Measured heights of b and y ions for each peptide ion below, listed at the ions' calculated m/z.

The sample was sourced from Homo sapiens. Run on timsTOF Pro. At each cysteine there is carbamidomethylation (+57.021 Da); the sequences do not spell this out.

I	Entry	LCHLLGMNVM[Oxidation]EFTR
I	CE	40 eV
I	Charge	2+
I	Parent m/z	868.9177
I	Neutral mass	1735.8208
#质荷比	相对强度	归属
411.1809	90	b3
524.2650	100	b4
552.2776	61	y4
637.3490	100	b5
694.3705	31	b6
798.3815	25	y6
825.4109	72	b7
912.4244	46	y7
939.4539	41	b8
1038.5223	38	b9
1043.4648	44	y8
1100.4863	46	y9
1185.5577	52	b10
1213.5704	25	y10
1314.6003	10	b11
1463.7134	45	y12
END

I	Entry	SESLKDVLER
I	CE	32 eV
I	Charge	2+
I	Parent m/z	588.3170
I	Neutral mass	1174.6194
#质荷比	相对强度	归属
217.0819	23	b2
304.1139	55	b3
304.1616	8	y2
417.2456	18	y3
516.3140	28	y4
545.2930	25	b5
631.3409	100	y5
660.3199	13	b6
759.3883	22	b7
759.4359	56	y6
872.4724	3	b8
872.5200	37	y7
959.5520	19	y8
1001.5150	12	b9
END

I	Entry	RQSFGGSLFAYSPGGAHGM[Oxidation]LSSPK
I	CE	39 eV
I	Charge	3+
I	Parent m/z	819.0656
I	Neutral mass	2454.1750
#质荷比	相对强度	归属
244.1656	35	y2
285.1670	62	b2
331.1976	35	y3
360.6748	36	b7^2
372.1990	29	b3
417.2169	70	b8^2
418.2296	48	y4
436.7184	73	y8^2
490.7511	92	b9^2
519.2674	17	b4
526.2696	65	b10^2
529.2584	42	y11^2
531.3137	18	y5
577.7848	100	y12^2
621.3008	43	y13^2
633.3104	38	b6
651.3173	40	b12^2
678.3491	94	y6
702.8325	32	y14^2
720.3423	50	b7
735.3705	47	y7
738.3510	33	y15^2
792.3837	25	b16^2
811.8852	39	y16^2
833.4265	50	b8
860.9131	41	b17^2
872.4294	20	y8
962.9416	29	b19^2
980.4948	29	b9
1000.4880	24	y10
1042.4989	18	y21^2
1051.5320	72	b10
1057.5095	17	y11
1154.5623	31	y12
1214.5953	20	b11
1241.5942	7	y13
1301.6273	18	b12
1404.6576	41	y14
END

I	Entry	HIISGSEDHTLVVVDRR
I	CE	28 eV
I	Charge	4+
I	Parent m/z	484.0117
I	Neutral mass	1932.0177
#质荷比	相对强度	归属
251.1503	78	b2
331.2201	84	y2
364.2343	75	b3
428.7718	59	y7^2
547.8251	70	y9^2
595.3198	61	b6
605.3386	100	y10^2
644.3839	80	y5
669.8599	76	y11^2
741.8866	77	y13^2
743.4523	13	y6
785.4026	63	y14^2
839.3893	63	b8
841.9446	86	y15^2
957.5840	82	y8
END

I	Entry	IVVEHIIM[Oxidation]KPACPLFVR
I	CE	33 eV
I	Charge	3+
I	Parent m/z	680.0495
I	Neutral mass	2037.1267
#质荷比	相对强度	归属
316.2000	50	y5^2
396.2153	65	y6^2
421.2558	100	y3
441.2708	25	b4
480.2602	74	y8^2
544.3077	62	y9^2
578.3297	61	b5
588.8441	25	b10^2
617.8254	33	y10^2
624.3627	69	b11^2
631.3926	89	y5
674.3674	21	y11^2
691.4138	32	b6
730.9094	50	y12^2
791.4233	42	y6
799.4389	42	y13^2
804.4978	49	b7
862.4604	39	y7
863.9602	60	y14^2
913.4944	73	y15^2
951.5332	40	b8
959.5131	50	y8
963.0286	34	y16^2
1079.6282	15	b9
1087.6082	21	y9
1347.7275	31	y11
END

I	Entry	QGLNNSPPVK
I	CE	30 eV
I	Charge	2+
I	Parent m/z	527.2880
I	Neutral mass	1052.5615
#质荷比	相对强度	归属
246.1812	57	y2
299.1714	44	b3
413.2143	64	b4
527.2573	81	b5
527.3188	100	y5
641.3617	65	y6
808.3948	92	b8
907.4632	57	b9
925.5101	53	y9
END

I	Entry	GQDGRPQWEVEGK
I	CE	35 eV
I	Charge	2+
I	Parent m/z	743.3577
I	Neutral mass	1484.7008
#质荷比	相对强度	归属
333.1768	71	y3
432.2453	49	y4
514.2368	44	b5
739.3482	59	b7
925.4275	51	b8
1054.4701	100	b9
END

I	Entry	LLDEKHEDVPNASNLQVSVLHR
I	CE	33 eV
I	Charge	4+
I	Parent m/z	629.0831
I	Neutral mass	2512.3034
#质荷比	相对强度	归属
312.1779	20	y2
342.2024	22	b3
425.2619	79	y3
476.2903	36	y8^2
490.7378	35	b8^2
524.3303	23	y4
540.2720	16	b9^2
588.7984	50	b10^2
611.3624	82	y5
612.3464	41	y11^2
645.8199	35	b11^2
681.3384	29	b12^2
710.4308	100	y6
717.8942	49	y13^2
724.8544	32	b13^2
781.8759	30	b14^2
838.4179	23	b15^2
838.4894	18	y7
865.4414	8	b7
889.4632	29	y16^2
951.5734	17	y8
980.4683	4	b8
1079.5367	23	b9
1152.6484	14	y10
1290.6324	14	b11
1337.7284	9	y12
1562.7445	13	b14
END

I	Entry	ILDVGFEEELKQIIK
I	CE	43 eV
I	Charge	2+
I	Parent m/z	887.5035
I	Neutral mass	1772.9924
#质荷比	相对强度	归属
227.1754	21	b2
260.1969	20	y2
342.2024	100	b3
373.2809	21	y3
441.2708	8	b4
498.2922	14	b5
501.3395	28	y4
629.4344	11	y5
645.3607	11	b6
742.5186	6	y6
774.4033	17	b7
871.5612	10	y7
903.4458	4	b8
1000.6037	9	y8
1032.4884	5	b9
1129.6464	5	y9
1145.5725	2	b10
1273.6675	9	b11
1276.7147	4	y10
1333.7362	15	y11
1401.7261	8	b12
1547.8315	16	y13
END

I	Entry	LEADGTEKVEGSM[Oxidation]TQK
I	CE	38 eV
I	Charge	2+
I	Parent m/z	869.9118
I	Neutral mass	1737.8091
#质荷比	相对强度	归属
667.3080	71	y6
796.3505	74	y7
895.4189	100	y8
1023.5139	77	y9
1072.5157	84	b10
1129.5371	50	b11
1310.6256	40	y12
END

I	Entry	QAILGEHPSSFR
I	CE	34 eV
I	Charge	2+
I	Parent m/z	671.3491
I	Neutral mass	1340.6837
#质荷比	相对强度	归属
200.1030	67	b2
313.1870	55	b3
409.2194	64	y3
426.2711	8	b4
496.2514	55	y4
593.3042	95	y5
612.3351	40	b6
730.3631	34	y6
749.3940	40	b7
859.4057	32	y7
916.4272	100	y8
933.4789	38	b9
1029.5112	35	y9
1142.5953	20	y10
END